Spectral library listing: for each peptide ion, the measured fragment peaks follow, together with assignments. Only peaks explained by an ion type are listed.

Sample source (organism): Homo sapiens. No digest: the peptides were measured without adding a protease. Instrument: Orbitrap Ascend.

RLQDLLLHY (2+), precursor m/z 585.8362
110.071 27 immonium H
136.076 11 immonium Y
301.130 5 y2-18
319.141 27 y2
513.277 11 b4
626.365 9 b5
711.451 5 a6
739.447 21 b6
824.534 23 a7
852.532 100 b7
989.597 27 b8
Assignment confidence: 99%

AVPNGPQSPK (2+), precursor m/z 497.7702
129.102 2 y1-18
143.118 7 a2
171.113 1 b2
212.103 4 int. PN
244.166 3 y2
331.198 2 y3
403.711 5 y8-18(2+)
404.204 8 y8-17(2+)
556.309 2 y5
581.270 1 int. PNGPQS
613.331 12 y6
710.348 2 y7-17
727.374 12 y7
807.400 1 y8-17
824.427 100 y8
Assignment confidence: 99%

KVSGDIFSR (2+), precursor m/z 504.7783
120.081 2 immonium F
175.119 2 y1
210.161 1 b2-18
211.145 1 b2-17
228.171 3 b2
260.088 1 int. SGD
262.153 1 y2
409.221 2 y3
487.254 2 b5
495.775 2 precursor-18(2+)
522.305 9 y4
694.354 7 y6
763.379 2 y7-18
781.385 84 y7
862.444 1 y8-18
880.453 42 y8
1008.547 100 precursor
Assignment confidence: 99%

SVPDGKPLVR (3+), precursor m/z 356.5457
159.113 68 a2
175.119 21 y1
274.188 9 y2
387.271 7 y3
392.739 12 y7(2+)
467.297 12 y4-17
484.325 100 y4
669.440 35 y6
784.463 28 y7
881.522 42 y8
Assignment confidence: 99%